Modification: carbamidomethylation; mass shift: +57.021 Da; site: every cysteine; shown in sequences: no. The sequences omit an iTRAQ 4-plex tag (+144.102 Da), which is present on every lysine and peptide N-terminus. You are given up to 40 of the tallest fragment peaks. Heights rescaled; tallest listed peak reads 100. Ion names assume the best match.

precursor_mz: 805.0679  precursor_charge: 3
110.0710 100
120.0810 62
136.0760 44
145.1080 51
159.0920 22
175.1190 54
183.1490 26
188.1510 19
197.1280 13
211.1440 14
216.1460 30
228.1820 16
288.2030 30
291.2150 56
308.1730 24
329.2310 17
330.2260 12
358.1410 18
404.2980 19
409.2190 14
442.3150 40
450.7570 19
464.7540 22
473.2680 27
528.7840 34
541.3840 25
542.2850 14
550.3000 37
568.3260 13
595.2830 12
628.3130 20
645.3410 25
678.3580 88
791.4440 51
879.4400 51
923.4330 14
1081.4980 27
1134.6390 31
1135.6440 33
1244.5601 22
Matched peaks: 175.1190 = y_1 | 288.2030 = y_2 | 645.3410 = y_5 | 879.4400 = y_7 | 1081.4980 = y_9 | 1244.5601 = y_10 | 308.1730 = b_1 | 550.3000 = b_3 | 678.3580 = b_4 | 791.4440 = b_5 | 464.7540 = b_6(2+) | 528.7840 = b_7(2+) | 628.3130 = y_5-NH3 | 358.1410 = int PME | 110.0710 = H immonium | 120.0810 = F immonium | 136.0760 = Y immonium | 145.1080 = tag ion
Matches:
* YLEQLHQLYSDSFPMELR: 0.99
Modifications: only the fixed ones
Chemical formula: C107[13C]3H165N26[15N]O32S
Mass error: -3.6 ppm
Intensity explained: 61%
Cleavages seen: 12 of 17
Protein match: Signal transducer and activator of transcription 3 (Stat3, P42227)
Location: 14-31
Taxon: Mus musculus

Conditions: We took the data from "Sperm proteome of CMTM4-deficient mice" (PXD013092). Sample: Mus musculus. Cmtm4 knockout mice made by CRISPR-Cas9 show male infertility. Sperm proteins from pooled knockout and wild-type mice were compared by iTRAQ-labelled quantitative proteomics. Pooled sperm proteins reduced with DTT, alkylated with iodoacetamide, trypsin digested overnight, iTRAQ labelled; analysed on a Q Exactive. The digesting enzyme was trypsin. Analysis was carried out on Q Exactive.